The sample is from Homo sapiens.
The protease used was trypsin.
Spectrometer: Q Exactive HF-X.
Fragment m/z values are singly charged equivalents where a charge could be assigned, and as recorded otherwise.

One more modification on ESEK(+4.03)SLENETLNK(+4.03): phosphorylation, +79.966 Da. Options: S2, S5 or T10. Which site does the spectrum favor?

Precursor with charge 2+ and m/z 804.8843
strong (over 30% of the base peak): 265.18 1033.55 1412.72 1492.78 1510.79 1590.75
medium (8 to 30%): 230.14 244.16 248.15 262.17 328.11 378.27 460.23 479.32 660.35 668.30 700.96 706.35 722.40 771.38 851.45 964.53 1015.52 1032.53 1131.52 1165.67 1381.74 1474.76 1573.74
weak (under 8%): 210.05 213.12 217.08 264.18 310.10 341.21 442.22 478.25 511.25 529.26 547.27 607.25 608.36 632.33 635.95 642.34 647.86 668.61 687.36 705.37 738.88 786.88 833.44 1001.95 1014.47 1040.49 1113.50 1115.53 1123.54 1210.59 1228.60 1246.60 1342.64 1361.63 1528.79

On the basis of b4 at 478.25, y10^2 at 632.33 and y9 at 1131.52, the site that fits is S5, not S2. Fits S5, not T10: y4 at 479.32, y6 at 722.40 and y8 at 964.53. ESEK(+4.03)S(+79.97)LENETLNK(+4.03), modified at S5.

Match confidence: 0.99
Fragment matches: 1033.55 = y9-H3PO4, 265.18 = y2, 1165.67 = y10-H3PO4, 722.40 = y6, 244.16 = int EK(+4.03)-H2O, 1131.52 = y9, 964.53 = y8, 479.32 = y4, 851.45 = y7, 378.27 = y3, 248.15 = y2-NH3, 328.11 = b3-H2O, 460.23 = b4-H2O, 1381.74 = y12-H3PO4, 262.17 = int EK(+4.03), 660.35 = b6-H3PO4, 632.33 = y10^2, 1113.50 = y9-H2O, 608.36 = y5, 478.25 = b4, 547.27 = b5-H3PO4, 647.86 = y11-H3PO4^2, 833.44 = y7-H2O, 1246.60 = b11-H3PO4, 217.08 = b2, 705.37 = y6-NH3, 607.25 = b10-H2O^2